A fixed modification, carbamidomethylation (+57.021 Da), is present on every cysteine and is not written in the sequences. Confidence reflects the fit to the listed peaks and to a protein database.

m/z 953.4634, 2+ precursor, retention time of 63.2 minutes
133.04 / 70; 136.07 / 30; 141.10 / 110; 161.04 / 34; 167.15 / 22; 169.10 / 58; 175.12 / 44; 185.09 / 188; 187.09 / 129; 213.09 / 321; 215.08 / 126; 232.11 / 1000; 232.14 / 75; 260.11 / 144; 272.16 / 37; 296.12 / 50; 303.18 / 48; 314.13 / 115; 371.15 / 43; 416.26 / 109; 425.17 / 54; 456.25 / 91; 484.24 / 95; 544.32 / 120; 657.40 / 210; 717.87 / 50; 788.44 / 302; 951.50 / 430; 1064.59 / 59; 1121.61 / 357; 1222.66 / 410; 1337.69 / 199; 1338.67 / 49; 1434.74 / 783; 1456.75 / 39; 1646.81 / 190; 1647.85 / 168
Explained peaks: 175.12 y(1)+, 232.14 y(2)+, 303.18 y(3)+, 416.26 y(4)+, 544.32 y(5)+, 657.40 y(6)+, 788.44 y(7)+, 951.50 y(8)+, 1064.59 y(9)+, 1121.61 y(10)+, 1222.66 y(11)+, 1337.69 y(12)+, 1434.74 y(13)+, 717.87 y(13)++, 1646.81 y(15)+, 260.11 b(2)+, 133.04 a(1)+, 232.11 a(2)+, 185.09 int. PD-CO, 213.09 int. PD, 272.16 int. TGL, 296.12 int. PDT-H2O, 314.13 int. PDT, 371.15 int. PDTG, 425.17 int. PDPD, 484.24 int. PDTGL, 136.07 Imm-Y
Candidate sequences: {"CVPDPDTGLYMLQLAGR": "99%"}
Modified residues: only the fixed ones; Monoisotopic mass: 1904.9125 Da; Backbone bonds with an ion: 14 of 16; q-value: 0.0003; From protein: Epiplakin (EPPK1, P58107); Protein's organism: Homo sapiens; Measured neutral mass: 1904.912 Da; Order not shown by the fragments: C1-V2, P3-D4

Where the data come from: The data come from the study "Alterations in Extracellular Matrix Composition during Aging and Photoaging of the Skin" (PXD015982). The sample comes from Homo sapiens. Sample conditions: material: skin, inner arm (sun-protected). Protease: trypsin. These spectra were measured on LTQ Orbitrap Velos.